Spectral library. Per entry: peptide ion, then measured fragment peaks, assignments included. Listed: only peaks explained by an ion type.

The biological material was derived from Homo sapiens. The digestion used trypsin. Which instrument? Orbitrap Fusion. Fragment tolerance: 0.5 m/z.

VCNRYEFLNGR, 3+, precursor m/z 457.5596
120.16/19 = Imm-F
136.08/27 = Imm-Y
158.15/11 = y1-NH3+
175.13/29 = y1+
203.15/6 = b2+
232.14/10 = y2+
346.26/24 = y3+
374.23/8 = b6-H2O++
584.97/40 = y9++
606.34/26 = y5+
607.35/10 = y5+ 13C
636.45/100 = y10++
735.48/11 = y6+
765.32/21 = b6+
898.47/10 = y7+
912.39/6 = b7+
Certainty: near certain